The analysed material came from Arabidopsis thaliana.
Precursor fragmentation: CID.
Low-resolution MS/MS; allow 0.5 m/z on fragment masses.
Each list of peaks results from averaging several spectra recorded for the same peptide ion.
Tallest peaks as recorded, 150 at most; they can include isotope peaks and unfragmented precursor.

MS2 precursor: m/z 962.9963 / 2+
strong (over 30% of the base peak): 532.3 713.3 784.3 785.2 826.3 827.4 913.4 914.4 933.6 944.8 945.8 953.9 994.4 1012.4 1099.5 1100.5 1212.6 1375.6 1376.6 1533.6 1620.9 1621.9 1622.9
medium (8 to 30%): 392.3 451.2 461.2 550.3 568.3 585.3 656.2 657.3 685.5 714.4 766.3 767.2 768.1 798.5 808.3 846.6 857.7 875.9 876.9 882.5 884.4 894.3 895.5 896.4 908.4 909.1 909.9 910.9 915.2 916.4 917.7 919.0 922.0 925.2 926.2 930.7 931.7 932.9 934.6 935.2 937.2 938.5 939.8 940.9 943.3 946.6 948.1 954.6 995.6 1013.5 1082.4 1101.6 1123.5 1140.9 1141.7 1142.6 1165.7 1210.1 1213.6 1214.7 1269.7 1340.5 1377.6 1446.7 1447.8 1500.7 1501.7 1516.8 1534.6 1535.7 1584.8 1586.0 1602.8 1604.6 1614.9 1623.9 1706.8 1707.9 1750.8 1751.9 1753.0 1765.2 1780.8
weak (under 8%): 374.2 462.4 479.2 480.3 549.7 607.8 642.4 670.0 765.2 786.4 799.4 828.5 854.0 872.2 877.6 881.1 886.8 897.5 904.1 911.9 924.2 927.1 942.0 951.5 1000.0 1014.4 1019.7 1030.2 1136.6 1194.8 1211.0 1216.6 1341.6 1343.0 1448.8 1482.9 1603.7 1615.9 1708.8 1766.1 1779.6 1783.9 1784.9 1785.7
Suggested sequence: [iTRAQ8plex]-SSAYLSVEQAC[Carbamidomethyl]IHR
Posterior probability: 99%
Elemental formula: C75[13C]7H133N24[15N]O26S | Calculated mass: 1923.9780 Da | Bonds covered: 11 of 13 | Residues whose order the peaks leave open: V7-E8, I12-H13
Assignments:
392.3  b1
451.2  a2
461.2  b2-H2O
479.2  b2
532.3  b3-H2O
550.3  b3 or y9++
585.3  y4
656.2  y5
657.3  y5 M+1
713.3  b4
714.4  b4 M+1
766.3  y6-H2O
784.3  y6
798.5  a5
808.3  b5-H2O
826.3  b5
827.4  b5 M+1
895.5  b6-H2O
913.4  y7 or b6
953.9  parent-H2O++
1012.4  y8
1013.5  y8 M+1
1082.4  y9-NH3
1099.5  y9
1100.5  y9 M+1
1123.5  b8-H2O
1212.6  y10
1213.6  y10 M+1
1269.7  b9
1375.6  y11
1376.6  y11 M+1
1446.7  y12
1447.8  y12 M+1
1500.7  b11
1501.7  b11 M+1
1533.6  y13
1534.6  y13 M+1
1750.8  b13
1751.9  b13 M+1